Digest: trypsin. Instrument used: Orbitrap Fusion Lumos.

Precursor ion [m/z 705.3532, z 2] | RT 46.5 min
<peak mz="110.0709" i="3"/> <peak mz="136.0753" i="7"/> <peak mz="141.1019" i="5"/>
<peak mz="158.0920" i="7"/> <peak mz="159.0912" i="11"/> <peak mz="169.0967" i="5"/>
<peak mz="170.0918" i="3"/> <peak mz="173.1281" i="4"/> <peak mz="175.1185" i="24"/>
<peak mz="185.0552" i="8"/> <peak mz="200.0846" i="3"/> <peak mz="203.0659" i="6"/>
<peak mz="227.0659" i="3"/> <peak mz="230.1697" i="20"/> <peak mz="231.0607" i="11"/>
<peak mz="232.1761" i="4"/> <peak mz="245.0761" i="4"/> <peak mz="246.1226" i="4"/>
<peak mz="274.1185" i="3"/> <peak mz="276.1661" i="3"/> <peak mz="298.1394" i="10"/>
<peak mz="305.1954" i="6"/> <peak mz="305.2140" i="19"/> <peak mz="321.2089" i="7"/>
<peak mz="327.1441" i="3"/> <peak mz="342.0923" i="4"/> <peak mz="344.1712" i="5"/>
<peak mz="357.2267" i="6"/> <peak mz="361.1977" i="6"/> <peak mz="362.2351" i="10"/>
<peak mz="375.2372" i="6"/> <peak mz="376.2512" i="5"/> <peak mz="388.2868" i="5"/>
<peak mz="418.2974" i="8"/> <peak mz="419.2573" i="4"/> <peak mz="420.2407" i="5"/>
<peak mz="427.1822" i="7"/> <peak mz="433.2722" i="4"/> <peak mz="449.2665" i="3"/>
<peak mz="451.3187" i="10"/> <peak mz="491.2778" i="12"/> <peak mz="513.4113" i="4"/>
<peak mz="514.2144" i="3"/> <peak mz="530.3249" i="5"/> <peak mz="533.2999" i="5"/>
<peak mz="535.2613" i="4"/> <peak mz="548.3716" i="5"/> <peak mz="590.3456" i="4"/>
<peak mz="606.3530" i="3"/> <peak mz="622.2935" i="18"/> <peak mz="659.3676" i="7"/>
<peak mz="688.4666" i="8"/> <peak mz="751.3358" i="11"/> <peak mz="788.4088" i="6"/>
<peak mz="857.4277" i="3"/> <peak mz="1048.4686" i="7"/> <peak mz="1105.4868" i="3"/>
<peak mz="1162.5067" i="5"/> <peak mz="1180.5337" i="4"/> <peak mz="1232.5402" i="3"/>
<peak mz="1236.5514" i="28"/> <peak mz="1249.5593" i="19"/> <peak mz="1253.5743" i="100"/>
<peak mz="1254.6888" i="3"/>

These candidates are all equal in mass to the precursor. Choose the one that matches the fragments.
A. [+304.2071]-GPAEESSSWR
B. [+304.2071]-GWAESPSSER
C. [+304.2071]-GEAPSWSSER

Pick A, [+304.2071]-GPAEESSSWR. In terms of matched b and y ions, the counts are 10 for A, 3 for B and 6 for C.

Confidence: confident
Annotation:
175.1185: y1
305.2140: whole tag
622.2935: y5
159.0912: immonium W
751.3358: y6
298.1394: internal PAE
362.2351: b1
158.0920: y1-NH3
1048.4686: y9
659.3676: b4
427.1822: internal PAEE
361.1977: y2
788.4088: b5
344.1712: y2-NH3
530.3249: b3
535.2613: y4
514.2144: internal PAEES
857.4277: b6-H2O